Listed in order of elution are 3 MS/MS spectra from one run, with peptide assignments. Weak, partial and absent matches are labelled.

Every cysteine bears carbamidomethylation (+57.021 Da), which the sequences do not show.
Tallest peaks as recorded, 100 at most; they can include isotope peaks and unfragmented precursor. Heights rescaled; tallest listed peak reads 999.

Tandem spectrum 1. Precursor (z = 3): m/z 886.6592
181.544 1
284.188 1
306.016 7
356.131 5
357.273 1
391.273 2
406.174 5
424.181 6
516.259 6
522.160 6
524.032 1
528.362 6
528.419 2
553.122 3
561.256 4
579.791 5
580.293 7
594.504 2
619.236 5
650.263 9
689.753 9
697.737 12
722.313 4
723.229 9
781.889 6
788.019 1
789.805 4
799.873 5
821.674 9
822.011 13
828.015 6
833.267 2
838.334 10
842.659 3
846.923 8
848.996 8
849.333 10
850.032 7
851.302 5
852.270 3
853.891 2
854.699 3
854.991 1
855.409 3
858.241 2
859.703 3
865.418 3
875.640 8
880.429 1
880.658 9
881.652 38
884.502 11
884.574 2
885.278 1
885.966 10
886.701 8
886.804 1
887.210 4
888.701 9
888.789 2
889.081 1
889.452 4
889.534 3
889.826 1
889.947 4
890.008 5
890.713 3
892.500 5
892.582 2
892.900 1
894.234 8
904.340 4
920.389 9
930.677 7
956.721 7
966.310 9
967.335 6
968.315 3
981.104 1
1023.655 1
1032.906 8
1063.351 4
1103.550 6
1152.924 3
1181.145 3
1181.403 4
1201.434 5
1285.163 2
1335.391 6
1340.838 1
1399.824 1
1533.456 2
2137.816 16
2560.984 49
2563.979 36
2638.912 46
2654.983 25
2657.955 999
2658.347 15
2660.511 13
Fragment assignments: nothing assigned
Likeliest peptide: unknown

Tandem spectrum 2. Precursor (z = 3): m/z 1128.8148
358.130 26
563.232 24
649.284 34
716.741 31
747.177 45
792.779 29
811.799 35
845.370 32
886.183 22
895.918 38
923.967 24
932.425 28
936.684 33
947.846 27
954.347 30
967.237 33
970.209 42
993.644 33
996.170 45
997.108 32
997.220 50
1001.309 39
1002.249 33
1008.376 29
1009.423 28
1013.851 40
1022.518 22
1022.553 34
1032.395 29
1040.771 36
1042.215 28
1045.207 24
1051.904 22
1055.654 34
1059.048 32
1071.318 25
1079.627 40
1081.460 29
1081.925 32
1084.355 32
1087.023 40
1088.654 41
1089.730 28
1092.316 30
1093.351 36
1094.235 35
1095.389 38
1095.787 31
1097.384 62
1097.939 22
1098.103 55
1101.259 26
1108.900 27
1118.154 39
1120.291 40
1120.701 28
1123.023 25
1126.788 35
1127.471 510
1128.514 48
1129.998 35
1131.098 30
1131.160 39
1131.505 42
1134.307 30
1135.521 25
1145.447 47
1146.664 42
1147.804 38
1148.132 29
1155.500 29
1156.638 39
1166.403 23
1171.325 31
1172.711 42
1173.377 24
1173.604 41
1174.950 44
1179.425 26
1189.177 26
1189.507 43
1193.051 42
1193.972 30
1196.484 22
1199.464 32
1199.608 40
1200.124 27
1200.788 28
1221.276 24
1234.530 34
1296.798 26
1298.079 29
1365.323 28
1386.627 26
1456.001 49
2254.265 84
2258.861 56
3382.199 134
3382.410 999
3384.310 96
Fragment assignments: nothing assigned
Likeliest peptide: unidentified

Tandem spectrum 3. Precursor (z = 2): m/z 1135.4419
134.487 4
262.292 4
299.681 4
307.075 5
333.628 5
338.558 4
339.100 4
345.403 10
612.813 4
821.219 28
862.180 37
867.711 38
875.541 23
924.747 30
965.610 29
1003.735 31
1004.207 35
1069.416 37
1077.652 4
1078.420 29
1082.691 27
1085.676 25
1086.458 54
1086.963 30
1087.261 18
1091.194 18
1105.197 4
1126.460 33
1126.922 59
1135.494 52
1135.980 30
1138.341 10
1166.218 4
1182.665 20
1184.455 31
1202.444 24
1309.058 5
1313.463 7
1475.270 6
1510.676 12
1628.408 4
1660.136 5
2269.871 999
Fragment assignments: nothing assigned
Likeliest peptide: not identified

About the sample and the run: Species of origin: Homo sapiens. Lysate digested with EasyPep Mini kit; phosphopeptides enriched with High-Select TiO2 kit; LC-MS/MS. The sample: strain: HEK293T; material: cell lysate; extract: TiO2 phosphopeptide enrichment. Digestion of the proteins employed trypsin.